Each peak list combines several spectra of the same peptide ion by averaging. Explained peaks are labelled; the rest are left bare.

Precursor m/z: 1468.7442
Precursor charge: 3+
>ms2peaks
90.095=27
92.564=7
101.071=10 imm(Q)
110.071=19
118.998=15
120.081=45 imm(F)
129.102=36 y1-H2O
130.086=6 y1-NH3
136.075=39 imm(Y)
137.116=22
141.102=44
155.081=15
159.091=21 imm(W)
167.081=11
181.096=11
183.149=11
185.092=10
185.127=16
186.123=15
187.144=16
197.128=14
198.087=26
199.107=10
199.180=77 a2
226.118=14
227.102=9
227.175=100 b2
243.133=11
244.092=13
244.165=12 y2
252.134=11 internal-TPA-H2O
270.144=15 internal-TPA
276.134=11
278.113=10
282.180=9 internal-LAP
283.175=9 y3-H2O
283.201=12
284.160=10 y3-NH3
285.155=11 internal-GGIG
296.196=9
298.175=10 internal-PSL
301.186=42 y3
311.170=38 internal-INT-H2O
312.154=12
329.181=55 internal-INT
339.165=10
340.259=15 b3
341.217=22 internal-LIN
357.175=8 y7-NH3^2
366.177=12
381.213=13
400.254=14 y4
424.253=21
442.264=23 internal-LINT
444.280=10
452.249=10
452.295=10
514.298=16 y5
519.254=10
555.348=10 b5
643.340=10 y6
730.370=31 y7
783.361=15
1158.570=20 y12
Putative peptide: ILINTPASQGGIGDLYN[Deamidated]FKLAPSLTLGC[Carbamidomethyl]GSWGGNSISENVGPK (tentative); alternatively ILIN[Deamidated]TPASQGGIGDLYNFKLAPSLTLGC[Carbamidomethyl]GSWGGNSISENVGPK (speculative)
These differ only in where the modification sits.

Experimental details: Sample organism: Escherichia coli. Fragmentation technique: HCD.